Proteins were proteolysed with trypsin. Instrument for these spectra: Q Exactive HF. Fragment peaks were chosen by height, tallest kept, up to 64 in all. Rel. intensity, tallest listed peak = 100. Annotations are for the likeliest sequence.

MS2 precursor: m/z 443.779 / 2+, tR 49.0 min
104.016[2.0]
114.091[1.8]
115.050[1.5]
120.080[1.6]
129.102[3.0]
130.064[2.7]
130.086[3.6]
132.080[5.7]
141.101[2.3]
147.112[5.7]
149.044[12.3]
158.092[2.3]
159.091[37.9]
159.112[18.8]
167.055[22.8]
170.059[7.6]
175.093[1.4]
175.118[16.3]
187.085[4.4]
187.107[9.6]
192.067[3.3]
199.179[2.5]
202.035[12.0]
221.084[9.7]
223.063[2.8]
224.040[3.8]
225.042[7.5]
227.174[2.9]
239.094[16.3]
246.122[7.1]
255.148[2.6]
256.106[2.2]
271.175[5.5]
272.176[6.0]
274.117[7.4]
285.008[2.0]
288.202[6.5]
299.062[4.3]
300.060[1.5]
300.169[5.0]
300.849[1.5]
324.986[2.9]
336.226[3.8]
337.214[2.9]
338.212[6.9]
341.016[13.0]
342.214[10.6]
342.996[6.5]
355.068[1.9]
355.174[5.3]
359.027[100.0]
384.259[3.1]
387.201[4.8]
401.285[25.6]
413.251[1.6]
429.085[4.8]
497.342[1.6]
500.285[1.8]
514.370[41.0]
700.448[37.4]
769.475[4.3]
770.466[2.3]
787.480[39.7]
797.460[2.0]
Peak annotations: y1 175.118; y2 288.202; y3 401.285; y4 514.370; y5 700.448; y6 787.480; b2 187.107; y1-NH3 158.092; y2-NH3 271.175; y3-NH3 384.259; y4-NH3 497.342; y5-NH3²⁺ 342.214; y6-H2O 769.475; b3-H2O 355.174; a2 159.112; int LL-CO 199.179; int LL 227.174; int SW-CO 246.122; int SW-H2O 256.106; int WL-CO 272.176; int SW 274.117; int WL 300.169; int SWL 387.201; int WLL 413.251; int SWLL 500.285; immonium W 159.091
Putative peptide: VSWLLIR (high, 98%)
Elemental formula: C43H71N11O9 | Theoretical neutral mass: 885.5436 Da | Share of listed intensity explained: 51% | Bond coverage: 6 of 6 | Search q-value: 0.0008 | Neutral mass: 885.543 Da | Residues whose order the peaks leave open: none